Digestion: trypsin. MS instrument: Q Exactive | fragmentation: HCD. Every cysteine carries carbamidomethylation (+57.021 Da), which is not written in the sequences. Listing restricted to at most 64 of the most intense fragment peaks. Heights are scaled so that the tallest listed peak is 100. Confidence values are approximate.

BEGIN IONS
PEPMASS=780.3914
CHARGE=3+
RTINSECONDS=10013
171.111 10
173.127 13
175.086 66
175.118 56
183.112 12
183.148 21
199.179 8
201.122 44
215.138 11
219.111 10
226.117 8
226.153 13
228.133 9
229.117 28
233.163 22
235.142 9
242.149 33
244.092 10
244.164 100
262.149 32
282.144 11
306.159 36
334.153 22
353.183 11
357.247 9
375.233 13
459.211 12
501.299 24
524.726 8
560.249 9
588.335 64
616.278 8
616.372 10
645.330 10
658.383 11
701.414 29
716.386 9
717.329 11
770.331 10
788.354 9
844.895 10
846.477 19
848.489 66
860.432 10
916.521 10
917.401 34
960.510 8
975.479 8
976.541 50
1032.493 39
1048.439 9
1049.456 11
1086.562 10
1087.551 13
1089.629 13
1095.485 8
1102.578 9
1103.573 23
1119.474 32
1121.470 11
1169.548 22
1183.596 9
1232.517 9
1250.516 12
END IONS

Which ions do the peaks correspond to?
244.16 y(2) +PK; 357.25 y(3) +L; 501.30 y(5) +SG; 588.34 y(6) +S; 701.41 y(7) +I; 848.49 y(8) +F; 976.54 y(9) +Q; 1089.63 y(10) +L; 171.11 b(2) +VA; 616.28 b(6); 717.33 b(7) +T; 788.35 b(8) +A; 917.40 b(9) +Q(+0.98); 1048.44 b(10) +M; 1119.47 b(11) +A; 1250.52 b(12) +M; 226.15 y(2)-H2O; 242.15 y(5)-H2O++; 1232.52 b(12)-H2O; 173.13 int IS-CO; 183.11 int IS-H2O; 201.12 int IS; 244.09 int QD

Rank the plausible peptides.
VAMQDATAQ(+0.98)MAMLQFISSGLPK
Probability correct: 95%
Not ruled out: n/a

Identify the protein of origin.
Aconitate hydratase, mitochondrial (Aco2, Q99KI0), residues 96 to 117.

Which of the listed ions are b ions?
b2, b6, b7, b8, b9, b10, b11 and b12.